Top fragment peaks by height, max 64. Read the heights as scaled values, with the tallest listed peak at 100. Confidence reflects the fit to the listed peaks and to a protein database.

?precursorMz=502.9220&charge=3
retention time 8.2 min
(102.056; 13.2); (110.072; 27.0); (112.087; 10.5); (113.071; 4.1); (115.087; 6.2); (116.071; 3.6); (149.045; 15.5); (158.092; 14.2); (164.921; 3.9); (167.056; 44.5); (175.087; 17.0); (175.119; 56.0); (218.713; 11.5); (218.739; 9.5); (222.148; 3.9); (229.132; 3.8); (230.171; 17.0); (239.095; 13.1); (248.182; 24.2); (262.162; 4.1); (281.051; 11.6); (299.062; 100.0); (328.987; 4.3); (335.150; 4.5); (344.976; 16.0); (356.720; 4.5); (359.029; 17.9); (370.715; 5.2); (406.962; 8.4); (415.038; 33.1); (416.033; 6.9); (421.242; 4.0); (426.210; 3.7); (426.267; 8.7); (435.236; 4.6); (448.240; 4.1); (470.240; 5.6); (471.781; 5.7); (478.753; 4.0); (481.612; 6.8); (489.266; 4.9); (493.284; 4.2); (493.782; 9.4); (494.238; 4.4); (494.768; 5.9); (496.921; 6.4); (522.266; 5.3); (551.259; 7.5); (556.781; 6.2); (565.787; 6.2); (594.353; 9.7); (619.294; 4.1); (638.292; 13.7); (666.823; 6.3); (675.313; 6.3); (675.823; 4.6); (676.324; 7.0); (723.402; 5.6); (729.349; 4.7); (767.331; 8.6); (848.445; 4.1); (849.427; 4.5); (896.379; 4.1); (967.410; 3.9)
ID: (tmt)-RGPAEESSSW(ox)R [0.90]
PTMs: a TMT 6/10/11-plex tag on the N-terminus and oxidation on W10 | Molecular formula: C60[13C]4H100N19[15N]O22 | Calculated mass: 1505.7426 Da | Precursor error: +1.1 ppm | Intensity explained: 32% | Bonds covered: 9 of 10 | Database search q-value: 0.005 | Order taken from the database: R1-G2
Marked peaks: {"102.056": "imm. E", "112.087": "imm. R-NH3", "158.092": "y_1-NH3", "175.119": "y_1", "222.148": "b_2++", "230.171": "intact tag", "262.162": "b_3-NH3++", "370.715": "b_5++", "426.267": "b_2-NH3", "435.236": "b_6++", "470.240": "b_7-NH3++", "478.753": "b_7++", "496.921": "p-H2O+++", "522.266": "b_8++", "551.259": "y_4", "556.781": "b_9-H2O++", "565.787": "b_9++", "594.353": "b_4-NH3", "638.292": "y_5", "666.823": "b_10++", "723.402": "b_5-NH3", "767.331": "y_6", "896.379": "y_7", "967.410": "y_8"}

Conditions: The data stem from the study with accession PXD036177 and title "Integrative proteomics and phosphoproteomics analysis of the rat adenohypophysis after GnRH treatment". Taxon: Rattus norvegicus. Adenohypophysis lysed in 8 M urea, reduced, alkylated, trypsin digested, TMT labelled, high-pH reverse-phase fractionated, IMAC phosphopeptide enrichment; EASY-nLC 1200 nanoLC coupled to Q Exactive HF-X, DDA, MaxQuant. Protease used: trypsin. Fragment ions were generated by HCD.